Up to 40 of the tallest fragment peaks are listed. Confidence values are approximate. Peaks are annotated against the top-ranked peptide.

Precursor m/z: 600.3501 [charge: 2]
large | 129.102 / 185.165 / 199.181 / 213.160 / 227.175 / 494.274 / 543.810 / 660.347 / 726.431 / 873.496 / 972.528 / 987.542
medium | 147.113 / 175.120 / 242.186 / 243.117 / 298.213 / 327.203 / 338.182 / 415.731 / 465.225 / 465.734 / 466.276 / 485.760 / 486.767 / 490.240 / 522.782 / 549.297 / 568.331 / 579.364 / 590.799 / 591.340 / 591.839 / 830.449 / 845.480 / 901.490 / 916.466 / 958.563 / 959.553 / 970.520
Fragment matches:
175.120 y1
338.182 y2
466.276 y3
579.364 y4
726.431 y5
873.496 y6
987.542 y7
494.274 y7++
543.810 y8++
213.160 b2
327.203 b3
970.520 y7-NH3
485.760 y7-NH3++
185.165 a2
591.340 precursor-H2O++
591.839 precursor-NH3++
242.186 int(LK)
Proposed peptides:
  LVNFFLKYR (confidence 99%)
Modified residues: none; Intensity explained: 57%; Bond coverage: 8 of 8; Residues the ladder does not order: none

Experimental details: The sample: run type: standard. Ion dissociation was performed by HCD. The peptides are synthetic standards.